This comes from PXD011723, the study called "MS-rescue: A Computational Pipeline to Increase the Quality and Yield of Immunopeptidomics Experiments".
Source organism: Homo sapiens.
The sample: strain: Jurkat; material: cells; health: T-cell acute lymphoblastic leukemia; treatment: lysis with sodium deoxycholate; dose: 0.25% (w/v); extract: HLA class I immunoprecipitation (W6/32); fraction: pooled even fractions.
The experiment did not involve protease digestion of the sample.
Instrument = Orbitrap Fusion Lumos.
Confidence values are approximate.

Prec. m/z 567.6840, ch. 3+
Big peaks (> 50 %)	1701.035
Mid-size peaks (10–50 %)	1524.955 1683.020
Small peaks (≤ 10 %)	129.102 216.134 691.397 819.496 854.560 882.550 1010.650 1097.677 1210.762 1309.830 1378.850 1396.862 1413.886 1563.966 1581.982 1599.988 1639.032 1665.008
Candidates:
* NSRIKLGLKSLVSKGT (weak)
* NSRIKLGIKSLVSKGT (weak)
Precursor neutral mass: 1700.030 Da
Annotated peaks (first sequence):
  1701.035 parent+
  1524.955 b14+
  1581.982 b15+
  1010.650 b9+
  1396.862 b13+
  1309.830 b12+
  1563.966 b15-H2O+
  882.550 b8+
  691.397 y7+
  1210.762 b11+
  819.496 y8+
  854.560 a8+
  1378.850 b13-H2O+
  1097.677 b10+